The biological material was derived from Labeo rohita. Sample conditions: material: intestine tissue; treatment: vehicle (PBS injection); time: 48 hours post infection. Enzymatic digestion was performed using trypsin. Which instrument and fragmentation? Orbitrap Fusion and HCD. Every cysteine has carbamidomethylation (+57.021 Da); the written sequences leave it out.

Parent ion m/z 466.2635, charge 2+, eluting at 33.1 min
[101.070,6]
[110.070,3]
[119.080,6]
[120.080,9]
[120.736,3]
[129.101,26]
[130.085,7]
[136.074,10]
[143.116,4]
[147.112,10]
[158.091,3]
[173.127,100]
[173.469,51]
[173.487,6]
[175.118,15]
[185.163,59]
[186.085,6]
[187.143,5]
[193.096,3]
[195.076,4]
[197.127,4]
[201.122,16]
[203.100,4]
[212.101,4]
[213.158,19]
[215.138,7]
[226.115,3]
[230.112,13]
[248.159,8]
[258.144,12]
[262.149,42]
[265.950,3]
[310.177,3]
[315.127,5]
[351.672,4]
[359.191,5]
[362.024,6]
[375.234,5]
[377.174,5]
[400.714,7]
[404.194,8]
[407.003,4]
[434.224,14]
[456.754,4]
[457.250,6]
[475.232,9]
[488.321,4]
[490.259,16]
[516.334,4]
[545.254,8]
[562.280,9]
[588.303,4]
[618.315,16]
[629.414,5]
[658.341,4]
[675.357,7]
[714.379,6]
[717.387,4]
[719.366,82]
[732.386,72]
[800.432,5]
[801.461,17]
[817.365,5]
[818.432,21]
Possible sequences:
* IVTQIDSR [confident, 99%]
Formula: C39H70N12O14 | Calculated monoisotopic mass: 930.5134 Da | Precursor mass error: -1.1 ppm | Share of listed intensity explained: 35% | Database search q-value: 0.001 | Source protein: Desmoplakin-like protein (ROHU_019286, A0A498M167) | Position in protein: 116-123 | Taxon: Labeo rohita | Measured neutral mass: 930.512 Da | Residues whose order the peaks leave open: none
Assigned peaks:
[101.070,6] Imm-Q
[110.070,3] none
[119.080,6] none
[120.080,9] none
[120.736,3] none
[129.101,26] none
[130.085,7] none
[136.074,10] none
[143.116,4] none
[147.112,10] none
[158.091,3] y1-NH3
[173.127,100] none
[173.469,51] none
[173.487,6] none
[175.118,15] y1
[185.163,59] a2
[186.085,6] none
[187.143,5] none
[193.096,3] none
[195.076,4] none
[197.127,4] none
[201.122,16] none
[203.100,4] none
[212.101,4] none
[213.158,19] b2
[215.138,7] none
[226.115,3] none
[230.112,13] none
[248.159,8] none
[258.144,12] none
[262.149,42] y2
[265.950,3] none
[310.177,3] none
[315.127,5] none
[351.672,4] y6-NH3++
[359.191,5] none
[362.024,6] none
[375.234,5] none
[377.174,5] y3
[400.714,7] y7-H2O++
[404.194,8] none
[407.003,4] none
[434.224,14] none
[456.754,4] none
[457.250,6] none
[475.232,9] none
[488.321,4] none
[490.259,16] y4
[516.334,4] none
[545.254,8] none
[562.280,9] none
[588.303,4] none
[618.315,16] y5
[629.414,5] none
[658.341,4] none
[675.357,7] none
[714.379,6] none
[717.387,4] none
[719.366,82] y6
[732.386,72] none
[800.432,5] none
[801.461,17] none
[817.365,5] none
[818.432,21] y7
Further peaks fit a co-eluting peptide: SLGLQGETK [z=2] - y1 147.112, b2 201.122, y2 248.159, b3 258.144, y4 434.224, y5 562.280, y6 675.357, y7 732.386